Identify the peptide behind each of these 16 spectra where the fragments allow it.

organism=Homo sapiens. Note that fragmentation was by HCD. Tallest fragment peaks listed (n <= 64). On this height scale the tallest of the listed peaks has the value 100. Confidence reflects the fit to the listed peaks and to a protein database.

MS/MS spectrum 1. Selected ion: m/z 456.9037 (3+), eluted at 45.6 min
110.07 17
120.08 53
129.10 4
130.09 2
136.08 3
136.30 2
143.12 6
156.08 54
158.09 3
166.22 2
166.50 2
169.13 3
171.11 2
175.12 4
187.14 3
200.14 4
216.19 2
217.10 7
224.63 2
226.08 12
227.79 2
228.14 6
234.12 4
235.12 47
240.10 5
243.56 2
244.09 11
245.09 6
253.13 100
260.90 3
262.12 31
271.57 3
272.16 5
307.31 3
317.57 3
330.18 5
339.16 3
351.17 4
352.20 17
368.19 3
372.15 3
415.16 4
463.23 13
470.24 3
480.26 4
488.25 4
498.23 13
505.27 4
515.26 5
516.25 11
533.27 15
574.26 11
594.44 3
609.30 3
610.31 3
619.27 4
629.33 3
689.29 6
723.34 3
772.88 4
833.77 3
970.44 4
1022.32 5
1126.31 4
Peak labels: y1 +H at 156.08; y2 +P at 253.13; y3 +V at 352.20; y4 +Q at 480.26; y5 +E at 609.30; y6 +N at 723.34; b2 +FN at 262.12; b5 +LTG at 533.27; y2-H2O at 235.12; y4-NH3 at 463.23; b2-NH3 at 245.09; b5-H2O at 515.26; b5-NH3 at 516.25; b6-NH3 at 629.33; a2 at 234.12; a5 at 505.27; internal-GL-CO at 143.12; internal-GL at 171.11; internal-NL-CO at 200.14; internal-NE-H2O at 226.08; internal-NL at 228.14; internal-NE at 244.09; internal-LTG at 272.16; internal-NEQ at 372.15; immonium H at 110.07; immonium F at 120.08
ID: FNLTGLNEQVPH (near certain)
Calculated monoisotopic mass: 1367.6834 Da | Matched intensity: 75% | Taxon: Homo sapiens

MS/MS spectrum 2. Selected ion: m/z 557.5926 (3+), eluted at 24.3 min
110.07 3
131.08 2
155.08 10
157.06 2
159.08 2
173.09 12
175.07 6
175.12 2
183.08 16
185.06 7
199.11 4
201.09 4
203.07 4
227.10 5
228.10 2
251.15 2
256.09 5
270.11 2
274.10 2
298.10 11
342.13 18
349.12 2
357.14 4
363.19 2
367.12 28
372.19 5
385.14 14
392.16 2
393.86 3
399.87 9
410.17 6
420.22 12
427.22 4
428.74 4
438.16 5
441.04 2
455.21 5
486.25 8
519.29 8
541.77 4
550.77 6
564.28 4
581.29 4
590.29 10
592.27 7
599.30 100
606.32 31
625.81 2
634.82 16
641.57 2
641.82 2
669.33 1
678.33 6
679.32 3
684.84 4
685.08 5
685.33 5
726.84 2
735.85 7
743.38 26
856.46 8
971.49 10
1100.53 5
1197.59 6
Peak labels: y1 +R at 175.12; y4 +GTS at 420.22; y5 +V at 519.29; y6 +S at 606.32; y7 +H at 743.38; y7²⁺ at 372.19; y8 +L at 856.46; y8²⁺ at 428.74; y9 +D at 971.49; y9²⁺ at 486.25; y10 +E at 1100.53; y10²⁺ at 550.77; y11 +P at 1197.59; y11²⁺ at 599.30; y12²⁺ +A at 634.82; y13²⁺ +S at 678.33; y14²⁺ +D at 735.85; b2 +EA at 201.09; y7-H2O²⁺ at 363.19; y10-H2O²⁺ at 541.77; y11-H2O²⁺ at 590.29; y12-H2O²⁺ at 625.81; y13-H2O²⁺ at 669.33; y14-H2O²⁺ at 726.84; b2-H2O at 183.08; b3-H2O at 298.10; b4-H2O at 385.14; a2 at 173.09; internal-SA-CO at 131.08; internal-SA at 159.08; internal-DS-CO at 175.07; internal-DS-H2O at 185.06; internal-PE-CO at 199.11; internal-DS at 203.07; internal-PE at 227.10; internal-LH at 251.15; internal-ADS-H2O at 256.09; internal-ADS at 274.10; internal-PED at 342.13; internal-PEDL at 455.21; internal-PEDLH at 592.27; immonium H at 110.07
ID: EADSAPEDLHSVGTSR (near certain)
Calculated monoisotopic mass: 1669.7544 Da | Matched intensity: 79% | Taxon: Homo sapiens

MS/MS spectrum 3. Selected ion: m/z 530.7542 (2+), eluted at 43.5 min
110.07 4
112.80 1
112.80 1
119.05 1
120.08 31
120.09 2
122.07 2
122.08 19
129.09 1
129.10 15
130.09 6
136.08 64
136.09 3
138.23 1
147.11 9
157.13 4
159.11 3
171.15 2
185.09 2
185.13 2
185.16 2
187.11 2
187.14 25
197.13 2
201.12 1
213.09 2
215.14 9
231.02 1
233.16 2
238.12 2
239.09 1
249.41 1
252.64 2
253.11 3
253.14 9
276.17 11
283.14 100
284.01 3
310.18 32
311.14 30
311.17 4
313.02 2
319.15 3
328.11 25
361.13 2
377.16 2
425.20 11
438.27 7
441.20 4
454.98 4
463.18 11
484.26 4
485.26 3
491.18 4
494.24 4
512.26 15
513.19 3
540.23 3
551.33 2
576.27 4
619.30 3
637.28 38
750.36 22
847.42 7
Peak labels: y1 +K at 147.11; y2 +Y at 310.18; y3 +D at 425.20; y4 +D at 540.23; y5 +P at 637.28; y5²⁺ at 319.15; y6 +L at 750.36; b2 +YF at 311.14; y1-H2O at 129.10; y1-NH3 at 130.09; a2 at 283.14; internal-PD-CO at 185.09; internal-PD at 213.09; internal-PDD at 328.11; internal-LPDD at 441.20; internal-PDDY at 491.18; immonium F at 120.08; immonium Y at 136.08
ID: YFLPDDYK (near certain)
Calculated monoisotopic mass: 1059.4913 Da | Matched intensity: 67% | Taxon: Homo sapiens

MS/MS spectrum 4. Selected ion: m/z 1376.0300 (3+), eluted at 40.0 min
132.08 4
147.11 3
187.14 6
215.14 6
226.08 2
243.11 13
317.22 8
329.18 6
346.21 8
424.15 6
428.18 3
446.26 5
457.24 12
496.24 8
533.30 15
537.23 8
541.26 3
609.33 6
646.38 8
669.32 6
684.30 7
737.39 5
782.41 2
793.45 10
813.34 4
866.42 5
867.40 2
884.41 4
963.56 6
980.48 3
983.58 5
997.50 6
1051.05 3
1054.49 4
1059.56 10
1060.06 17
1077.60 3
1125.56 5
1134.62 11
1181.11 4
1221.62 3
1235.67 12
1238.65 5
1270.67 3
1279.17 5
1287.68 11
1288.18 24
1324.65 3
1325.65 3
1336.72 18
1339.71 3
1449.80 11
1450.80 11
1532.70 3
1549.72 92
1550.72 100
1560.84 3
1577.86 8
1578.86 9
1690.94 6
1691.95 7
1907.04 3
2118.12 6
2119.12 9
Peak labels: y1 +K at 147.11; y3 +GL at 317.22; y4 +E at 446.26; y5 +S at 533.30; y6 +L at 646.38; y7 +F at 793.45; y9 +GL at 963.56; y10 +N at 1077.60; y11 +G at 1134.62; y12 +T at 1235.67; y13 +T at 1336.72; y14 +L at 1449.80; y15 +Q at 1577.86; y16 +L at 1690.94; y20 at 2118.12; y20²⁺ at 1059.56; y24²⁺ at 1287.68; y12-H2O²⁺ at 609.33; y15-NH3 at 1560.84; y20-NH3²⁺ at 1051.05; y24-NH3²⁺ at 1279.17; internal-TLN at 329.18; internal-QPDS at 428.18; internal-TLNQ at 457.24; internal-PDSQL at 541.26; internal-PDSQLQ at 669.32; y20²⁺+i at 1060.06; y24²⁺+i at 1288.18; y14+i at 1450.80; y15+i at 1578.86; y16+i at 1691.95; y20+i at 2119.12
ID: EAQ[Deamidated]IHEGFQELLRTLNQPDSQLQLTTGNGLFLSEGLK (long shot); alternatively EAQIHEGFQELLRTLNQPDSQLQLTTGNGLFLSEGLK at M+1 (long shot); alternatively EAQIHEGFQELLRTLN[Deamidated]QPDSQLQLTTGNGLFLSEGLK (long shot); alternatively EAQIHEGFQELLRTLNQ[Deamidated]PDSQLQLTTGNGLFLSEGLK (long shot)

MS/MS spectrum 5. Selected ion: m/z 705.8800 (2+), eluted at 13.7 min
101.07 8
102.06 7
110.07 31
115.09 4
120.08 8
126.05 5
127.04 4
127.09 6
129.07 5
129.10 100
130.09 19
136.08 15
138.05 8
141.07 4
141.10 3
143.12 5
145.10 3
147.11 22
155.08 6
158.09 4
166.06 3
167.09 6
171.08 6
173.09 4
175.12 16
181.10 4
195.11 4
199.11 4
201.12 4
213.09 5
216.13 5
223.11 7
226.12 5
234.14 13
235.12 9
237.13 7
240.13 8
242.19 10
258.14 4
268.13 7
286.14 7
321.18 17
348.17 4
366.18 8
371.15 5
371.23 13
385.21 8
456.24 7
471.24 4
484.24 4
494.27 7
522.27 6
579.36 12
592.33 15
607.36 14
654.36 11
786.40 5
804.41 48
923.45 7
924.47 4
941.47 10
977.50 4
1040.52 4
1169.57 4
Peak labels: y1 +K at 147.11; y2 +S at 234.14; y3 +S at 321.18; y6 +TGI at 592.33; y8 +PD at 804.41; y9 +H at 941.47; y9²⁺ at 471.24; y11 +Q[Deamidated]V at 1169.57; b2 +LK at 242.19; b3 +Q[Deamidated] at 371.23; b5 +VH at 607.36; b9 at 977.50; y1-H2O at 129.10; y1-NH3 at 130.09; y2-H2O at 216.13; y8-H2O at 786.40; y9-H2O at 923.45; a5 at 579.36; internal-GIS-H2O at 240.13; internal-GIS at 258.14; internal-Q[Deamidated]VH at 366.18; internal-PDTG at 371.15; internal-PDTGI at 484.24; internal-KQ[Deamidated]VH at 494.27; immonium H at 110.07
ID: LKQ[Deamidated]VHPDTGISSK (near certain)
Calculated monoisotopic mass: 1409.7514 Da | Matched intensity: 62%

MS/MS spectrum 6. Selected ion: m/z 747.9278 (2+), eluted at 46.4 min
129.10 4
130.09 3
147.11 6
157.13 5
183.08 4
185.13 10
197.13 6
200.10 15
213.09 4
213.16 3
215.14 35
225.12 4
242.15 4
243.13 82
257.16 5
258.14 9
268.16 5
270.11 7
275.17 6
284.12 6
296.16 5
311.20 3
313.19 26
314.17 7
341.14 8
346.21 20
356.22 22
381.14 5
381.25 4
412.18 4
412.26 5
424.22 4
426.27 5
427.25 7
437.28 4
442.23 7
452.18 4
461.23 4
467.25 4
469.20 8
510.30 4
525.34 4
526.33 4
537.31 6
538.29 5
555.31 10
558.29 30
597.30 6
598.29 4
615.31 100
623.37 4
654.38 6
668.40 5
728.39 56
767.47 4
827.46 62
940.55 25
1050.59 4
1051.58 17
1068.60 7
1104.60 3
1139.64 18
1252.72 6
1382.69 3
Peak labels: y1 +K at 147.11; y2 +Q at 275.17; y3 +A at 346.21; y4 +D at 461.23; y5 +P at 558.29; y6 +G at 615.31; y7 +L at 728.39; y8 +V at 827.46; y9 +I at 940.55; y10 +Q at 1068.60; y11 +A at 1139.64; y12 +I at 1252.72; b2 +LE at 243.13; b3 +I at 356.22; b4 +A at 427.25; b5 +Q at 555.31; b6 +I at 668.40; b7 +V at 767.47; y1-H2O at 129.10; y1-NH3 at 130.09; y2-H2O at 257.16; y2-NH3 at 258.14; y6-H2O at 597.30; y10-H2O at 1050.59; y10-NH3 at 1051.58; b2-H2O at 225.12; b5-H2O at 537.31; a2 at 215.14; internal-IA-CO at 157.13; internal-IA at 185.13; internal-AQ at 200.10; internal-PD at 213.09; internal-IV at 213.16; internal-QI at 242.15; internal-LGP at 268.16; internal-GPD at 270.11; internal-PDA at 284.12; internal-IAQ at 313.19; internal-GPDA at 341.14; internal-PDAQ at 412.18; internal-AQIV at 412.26; internal-IAQI at 426.27; internal-EIAQ at 442.23
ID: LEIAQIVLGPDAQK (near certain)
Calculated monoisotopic mass: 1493.8453 Da | Matched intensity: 88% | Taxon: Homo sapiens

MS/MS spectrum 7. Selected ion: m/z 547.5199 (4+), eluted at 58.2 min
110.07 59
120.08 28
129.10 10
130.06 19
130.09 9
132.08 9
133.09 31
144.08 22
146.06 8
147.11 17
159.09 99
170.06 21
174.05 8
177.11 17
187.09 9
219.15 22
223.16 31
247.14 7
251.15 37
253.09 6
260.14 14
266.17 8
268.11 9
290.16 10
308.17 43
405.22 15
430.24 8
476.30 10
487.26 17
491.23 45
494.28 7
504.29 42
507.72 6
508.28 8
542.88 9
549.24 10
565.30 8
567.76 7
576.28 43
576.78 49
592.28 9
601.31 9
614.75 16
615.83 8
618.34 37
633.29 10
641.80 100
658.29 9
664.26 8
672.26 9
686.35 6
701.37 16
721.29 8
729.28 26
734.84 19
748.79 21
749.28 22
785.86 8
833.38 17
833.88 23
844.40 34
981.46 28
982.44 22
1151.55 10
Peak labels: y1 +K at 147.11; y3 +PW at 430.24; y4 +G at 487.26; y5 +N at 601.31; y7 +DQ at 844.40; y8 +H at 981.46; y8²⁺ at 491.23; y10 +GL at 1151.55; y10²⁺ at 576.28; y11²⁺ +M at 641.80; y12²⁺ +W at 734.84; b2 +HI at 251.15; b3 +G at 308.17; b4 +P at 405.22; b5 +V at 504.29; b6 +N at 618.34; y1-H2O at 129.10; y1-NH3 at 130.09; y11-NH3²⁺ at 633.29; y14-H2O²⁺ at 833.38; y14-NH3²⁺ at 833.88; b3-H2O at 290.16; b7-H2O at 701.37; a2 at 223.16; a5 at 476.30; internal-HD at 253.09; immonium H at 110.07; immonium W at 159.09; y10²⁺+i at 576.78
ID: HIGPVNTWMGLHDQNGPWK (near certain)
Calculated monoisotopic mass: 2186.0480 Da | Matched intensity: 65% | Taxon: Homo sapiens

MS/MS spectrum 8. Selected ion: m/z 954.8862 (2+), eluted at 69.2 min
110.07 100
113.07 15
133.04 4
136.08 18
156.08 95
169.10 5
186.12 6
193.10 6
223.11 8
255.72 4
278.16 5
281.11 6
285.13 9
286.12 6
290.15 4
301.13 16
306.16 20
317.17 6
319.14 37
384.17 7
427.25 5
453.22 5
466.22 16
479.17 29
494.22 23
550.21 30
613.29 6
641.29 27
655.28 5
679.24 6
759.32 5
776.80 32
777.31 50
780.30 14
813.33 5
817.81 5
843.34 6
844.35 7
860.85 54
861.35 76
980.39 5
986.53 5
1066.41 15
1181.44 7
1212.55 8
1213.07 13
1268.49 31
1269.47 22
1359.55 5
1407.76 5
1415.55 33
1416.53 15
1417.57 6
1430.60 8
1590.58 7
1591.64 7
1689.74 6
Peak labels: y1 +H at 156.08; y2 +Y at 319.14; y3 +C[Carbamidomethyl] at 479.17; y4 +A at 550.21; y5 +E at 679.24; y6 +T at 780.30; y9 +SAQ at 1066.41; y10 +D at 1181.44; y11 +S at 1268.49; y12 +F at 1415.55; y13²⁺ +H at 776.80; y15²⁺ +PA at 860.85; b3 +GMP at 286.12; b5 +AH at 494.22; b6 +F at 641.29; b8 +SD at 843.34; b13 at 1359.55; b14 +A at 1430.60; y2-H2O at 301.13; a5 at 466.22; a6 at 613.29; internal-PA at 169.10; internal-HF at 285.13; internal-PAH at 306.16; internal-PAHF at 453.22; immonium H at 110.07; immonium C(cam) at 133.04; immonium Y at 136.08; y15²⁺+i at 861.35
ID: GMPAHFSDSAQTEAC[Carbamidomethyl]YH (near certain)
Calculated monoisotopic mass: 1907.7567 Da | Matched intensity: 75% | Taxon: Homo sapiens

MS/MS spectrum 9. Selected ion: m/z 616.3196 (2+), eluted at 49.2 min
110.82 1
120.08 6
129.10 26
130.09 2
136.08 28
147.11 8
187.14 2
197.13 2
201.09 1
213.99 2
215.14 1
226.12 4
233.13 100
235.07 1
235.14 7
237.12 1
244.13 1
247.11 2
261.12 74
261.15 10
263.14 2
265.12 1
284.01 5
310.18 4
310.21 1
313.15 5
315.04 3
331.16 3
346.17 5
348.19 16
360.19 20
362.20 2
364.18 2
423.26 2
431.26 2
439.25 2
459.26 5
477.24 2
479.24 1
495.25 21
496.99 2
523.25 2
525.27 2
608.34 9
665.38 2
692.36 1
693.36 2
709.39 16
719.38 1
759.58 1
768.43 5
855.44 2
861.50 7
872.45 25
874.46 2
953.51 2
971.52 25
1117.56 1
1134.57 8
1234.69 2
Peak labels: y1 +K at 147.11; y2 +N at 261.15; y3 +S at 348.19; y4 +F at 495.25; y5 +L at 608.34; y6 +T at 709.39; y7 +Y at 872.45; y8 +V at 971.52; y9 +Y at 1134.57; b2 +PY at 261.12; b3 +V at 360.19; b4 +Y at 523.25; y1-H2O at 129.10; y1-NH3 at 130.09; y2-NH3 at 244.13; y3-NH3 at 331.16; y4-H2O at 477.24; y6-NH3 at 692.36; y8-H2O at 953.51; y9-NH3 at 1117.56; b6-H2O at 719.38; a2 at 233.13; internal-TL-CO at 187.14; internal-TL-H2O at 197.13; internal-TL at 215.14; internal-YV-CO at 235.14; internal-YT-CO at 237.12; internal-YT-H2O at 247.11; internal-YV at 263.14; internal-YT at 265.12; internal-VYT-H2O at 346.17; internal-TLF at 362.20; internal-VYT at 364.18; internal-YTLF at 525.27; immonium F at 120.08; immonium Y at 136.08
ID: PYVYTLFSNK (near certain)
Calculated monoisotopic mass: 1230.6285 Da | Matched intensity: 87% | Taxon: Homo sapiens

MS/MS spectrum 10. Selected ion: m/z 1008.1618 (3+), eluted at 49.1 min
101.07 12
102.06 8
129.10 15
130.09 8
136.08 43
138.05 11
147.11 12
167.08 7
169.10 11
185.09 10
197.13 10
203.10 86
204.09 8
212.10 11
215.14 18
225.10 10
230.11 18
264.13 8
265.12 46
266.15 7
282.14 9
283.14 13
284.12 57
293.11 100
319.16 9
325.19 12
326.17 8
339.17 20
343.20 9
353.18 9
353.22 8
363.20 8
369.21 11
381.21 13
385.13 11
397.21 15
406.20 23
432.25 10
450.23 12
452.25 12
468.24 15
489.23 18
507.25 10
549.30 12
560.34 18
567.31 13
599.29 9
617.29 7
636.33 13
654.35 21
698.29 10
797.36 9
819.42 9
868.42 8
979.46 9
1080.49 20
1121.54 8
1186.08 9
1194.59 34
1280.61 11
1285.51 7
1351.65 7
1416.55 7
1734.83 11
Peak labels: y1 +K at 147.11; y3 +GD at 319.16; y4 +L at 432.25; y5 +K at 560.34; y8 +SGD at 819.42; y9 +C[Carbamidomethyl] at 979.46; y10 +T at 1080.49; y12 +SI at 1280.61; y13 +A at 1351.65; y17 at 1734.83; y24²⁺ at 1194.59; b2 +YE at 293.11; b3 +L at 406.20; b4 +T at 507.25; y1-H2O at 129.10; y1-NH3 at 130.09; y24-NH3²⁺ at 1186.08; b4-H2O at 489.23; b5-H2O at 617.29; a2 at 265.12; internal-PS-H2O at 167.08; internal-PS at 185.09; internal-LT-H2O at 197.13; internal-TQ-H2O at 212.10; internal-LT at 215.14; internal-TQ at 230.11; internal-PPS-H2O at 264.13; internal-PPS at 282.14; internal-PGQ at 283.14; internal-LTQ-H2O at 325.19; internal-LTQ at 343.20; internal-PPSV at 381.21; internal-PPSVS at 468.24; internal-PPSVSV at 567.31; immonium Q at 101.07; immonium E at 102.06; immonium Y at 136.08
ID: YELTQPPSVSVSPGQTASITC[Carbamidomethyl]SGDKLGDK (near certain)
Calculated monoisotopic mass: 3021.4601 Da | Matched intensity: 60% | Taxon: Homo sapiens

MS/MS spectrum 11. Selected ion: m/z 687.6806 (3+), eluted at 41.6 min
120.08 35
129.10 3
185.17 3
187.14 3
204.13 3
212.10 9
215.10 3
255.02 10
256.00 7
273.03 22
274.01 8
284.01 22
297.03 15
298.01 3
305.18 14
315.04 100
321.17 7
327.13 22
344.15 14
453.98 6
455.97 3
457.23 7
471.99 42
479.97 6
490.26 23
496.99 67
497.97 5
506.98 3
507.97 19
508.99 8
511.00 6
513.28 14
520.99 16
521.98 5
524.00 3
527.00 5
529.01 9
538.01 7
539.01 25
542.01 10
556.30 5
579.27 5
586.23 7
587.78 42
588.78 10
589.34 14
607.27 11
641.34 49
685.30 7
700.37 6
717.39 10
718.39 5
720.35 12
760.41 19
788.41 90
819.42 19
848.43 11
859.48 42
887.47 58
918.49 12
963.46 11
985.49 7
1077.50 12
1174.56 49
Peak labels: y2 +GK at 204.13; y3 +T at 305.18; y5 +GQ at 490.26; y6 +V at 589.34; y7 +Q at 717.39; y8 +M at 848.43; y9 +D at 963.46; y10 +N at 1077.50; y11 +P at 1174.56; y11²⁺ at 587.78; b5 at 513.28; b7 +AG at 641.34; b7²⁺ at 321.17; b8 +F at 788.41; b9 +V at 887.47; y1-H2O at 129.10; y7-NH3 at 700.37; y11-NH3²⁺ at 579.27; a8 at 760.41; a9 at 859.48; internal-PN at 212.10; internal-VD at 215.10; internal-PND at 327.13; internal-PNDMQ at 586.23; internal-PNDMQV at 685.30; immonium F at 120.08
ID: RAAVDAGFVPNDMQVGQTGK (near certain)
Calculated monoisotopic mass: 2060.0109 Da | Matched intensity: 51% | Taxon: Homo sapiens

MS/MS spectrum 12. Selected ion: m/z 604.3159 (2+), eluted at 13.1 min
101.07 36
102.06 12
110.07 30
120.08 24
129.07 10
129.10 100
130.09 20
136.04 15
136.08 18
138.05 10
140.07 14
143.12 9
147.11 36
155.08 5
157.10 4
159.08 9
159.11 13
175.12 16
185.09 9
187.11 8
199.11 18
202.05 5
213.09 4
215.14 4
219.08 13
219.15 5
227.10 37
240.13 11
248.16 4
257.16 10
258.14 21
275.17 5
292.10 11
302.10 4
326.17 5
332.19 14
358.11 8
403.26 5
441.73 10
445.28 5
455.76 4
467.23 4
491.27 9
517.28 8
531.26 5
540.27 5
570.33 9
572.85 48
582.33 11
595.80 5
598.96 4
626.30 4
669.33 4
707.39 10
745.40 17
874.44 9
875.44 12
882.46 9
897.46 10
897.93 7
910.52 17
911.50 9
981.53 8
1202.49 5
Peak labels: y1 +K at 147.11; y2 +Q at 275.17; y3 +G at 332.19; y4 +L at 445.28; y5 +H at 582.33; y6 +Y at 745.40; y7 +H at 882.46; y7²⁺ at 441.73; y8 +V at 981.53; y8²⁺ at 491.27; b2 +PE at 227.10; b3 +V at 326.17; b8²⁺ at 467.23; b9²⁺ +Q at 531.26; y1-H2O at 129.10; y1-NH3 at 130.09; y2-H2O at 257.16; y2-NH3 at 258.14; a2 at 199.11; parent-NH3²⁺ at 595.80; immonium Q at 101.07; immonium E at 102.06; immonium H at 110.07; immonium Y at 136.08
ID: PEVHYHLGQK (near certain)
Calculated monoisotopic mass: 1206.6146 Da | Matched intensity: 53% | Taxon: Homo sapiens

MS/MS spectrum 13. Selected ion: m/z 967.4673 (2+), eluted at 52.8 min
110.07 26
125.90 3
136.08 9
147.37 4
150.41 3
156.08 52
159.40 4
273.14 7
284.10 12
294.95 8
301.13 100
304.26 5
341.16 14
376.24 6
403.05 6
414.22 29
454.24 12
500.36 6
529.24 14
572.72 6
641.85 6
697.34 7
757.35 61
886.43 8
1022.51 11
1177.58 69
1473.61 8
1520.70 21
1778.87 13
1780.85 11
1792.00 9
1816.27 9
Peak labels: y1 +H at 156.08; y3 +GQ at 341.16; y4 +L at 454.24; y10 at 1177.58; y13 +DLD at 1520.70; b2 +YH at 301.13; b3 +I at 414.22; b4 +D at 529.24; b6 +LD at 757.35; b15 at 1778.87; a2 at 273.14; immonium H at 110.07; immonium Y at 136.08
ID: YHIDLDPHFNDILGQH (very likely)
Calculated monoisotopic mass: 1932.9119 Da | Matched intensity: 76% | Taxon: Homo sapiens

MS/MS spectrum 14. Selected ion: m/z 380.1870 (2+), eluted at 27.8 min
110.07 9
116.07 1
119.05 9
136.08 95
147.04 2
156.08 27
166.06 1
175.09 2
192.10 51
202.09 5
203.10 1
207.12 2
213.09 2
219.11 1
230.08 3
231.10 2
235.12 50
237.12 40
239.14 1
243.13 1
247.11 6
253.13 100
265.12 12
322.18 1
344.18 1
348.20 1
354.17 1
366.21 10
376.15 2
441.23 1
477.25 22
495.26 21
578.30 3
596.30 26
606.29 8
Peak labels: y1 +H at 156.08; y2 +P at 253.13; y3 +L at 366.21; y4 +E at 495.26; y5 +T at 596.30; b2 +YT at 265.12; y2-H2O at 235.12; y3-H2O at 348.20; y4-H2O at 477.25; y5-H2O at 578.30; b2-H2O at 247.11; b3-H2O at 376.15; a2 at 237.12; internal-TE-CO at 203.10; internal-TE-H2O at 213.09; internal-TE at 231.10; internal-EL at 243.13; internal-TEL at 344.18; internal-TELP at 441.23; immonium H at 110.07; immonium Y at 136.08
ID: YTELPH (near certain)
Calculated monoisotopic mass: 758.3599 Da | Matched intensity: 83% | Taxon: Homo sapiens

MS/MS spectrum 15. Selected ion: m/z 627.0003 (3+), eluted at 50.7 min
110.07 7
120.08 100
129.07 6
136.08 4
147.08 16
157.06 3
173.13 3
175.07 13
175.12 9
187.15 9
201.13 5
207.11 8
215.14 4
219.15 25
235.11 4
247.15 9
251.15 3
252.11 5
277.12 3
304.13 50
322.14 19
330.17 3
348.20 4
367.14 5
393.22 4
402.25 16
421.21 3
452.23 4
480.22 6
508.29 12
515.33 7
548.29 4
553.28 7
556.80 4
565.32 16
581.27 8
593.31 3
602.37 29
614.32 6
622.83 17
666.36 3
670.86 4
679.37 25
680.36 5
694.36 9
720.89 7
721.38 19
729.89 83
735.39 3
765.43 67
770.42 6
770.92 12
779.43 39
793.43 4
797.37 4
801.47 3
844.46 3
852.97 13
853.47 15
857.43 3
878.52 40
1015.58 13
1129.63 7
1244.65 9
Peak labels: y1 +R at 175.12; y4 +GGL at 402.25; y5 +L at 515.33; y6 +S at 602.37; y7 +Y at 765.43; y8 +L at 878.52; y9 +H at 1015.58; y9²⁺ at 508.29; y10 +N at 1129.63; y10²⁺ at 565.32; y11 +D at 1244.65; y11²⁺ at 622.83; y12²⁺ +L at 679.37; y13²⁺ +T at 729.89; y14²⁺ +V at 779.43; y15²⁺ +F at 852.97; b2 +SS at 175.07; b3 +F at 322.14; b4 +V at 421.21; y10-NH3²⁺ at 556.80; y11-NH3²⁺ at 614.32; y12-NH3²⁺ at 670.86; y13-H2O²⁺ at 720.89; y13-NH3²⁺ at 721.38; y14-H2O²⁺ at 770.42; y14-NH3²⁺ at 770.92; b2-H2O at 157.06; b3-H2O at 304.13; a2 at 147.08; a4 at 393.22; internal-VT-CO at 173.13; internal-TL-CO at 187.15; internal-VT at 201.13; internal-SF-CO at 207.11; internal-TL at 215.14; internal-FV-CO at 219.15; internal-SF at 235.11; internal-FV at 247.15; internal-HL at 251.15; internal-NH at 252.11; internal-FVT at 348.20; internal-DNH at 367.14; internal-LDNH at 480.22; immonium H at 110.07; immonium F at 120.08; immonium Y at 136.08; y15²⁺+i at 853.47
ID: SSFVTLDNHLYSLGGLR (near certain)
Calculated monoisotopic mass: 1877.9636 Da | Matched intensity: 91% | Taxon: Homo sapiens

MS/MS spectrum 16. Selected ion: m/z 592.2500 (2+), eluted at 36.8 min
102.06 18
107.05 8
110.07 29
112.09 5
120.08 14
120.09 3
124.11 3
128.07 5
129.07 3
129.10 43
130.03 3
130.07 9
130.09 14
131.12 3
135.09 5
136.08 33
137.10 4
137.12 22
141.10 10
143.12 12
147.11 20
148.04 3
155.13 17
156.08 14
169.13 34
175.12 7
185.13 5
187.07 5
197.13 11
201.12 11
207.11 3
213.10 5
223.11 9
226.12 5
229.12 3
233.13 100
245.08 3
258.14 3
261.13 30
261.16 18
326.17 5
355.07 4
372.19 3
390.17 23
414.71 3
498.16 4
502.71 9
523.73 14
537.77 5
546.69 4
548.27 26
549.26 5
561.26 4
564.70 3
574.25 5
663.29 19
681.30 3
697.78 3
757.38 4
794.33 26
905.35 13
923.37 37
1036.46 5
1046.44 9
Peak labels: y1 +K at 147.11; y2 +N at 261.16; y5 +GTE at 548.27; y6 +D at 663.29; y7 +M at 794.33; y8 +E at 923.37; y9 +I at 1036.46; b2 +M[Oxidation]I at 261.13; b3 +E at 390.17; y1-H2O at 129.10; y1-NH3 at 130.09; y3-H2O at 372.19; b2-CH4SO at 197.13; b3-CH4SO at 326.17; a2 at 233.13; immonium E at 102.06
ID: M[Oxidation]IEMDGTENK (near certain)
Calculated monoisotopic mass: 1182.4897 Da | Matched intensity: 50% | Taxon: Homo sapiens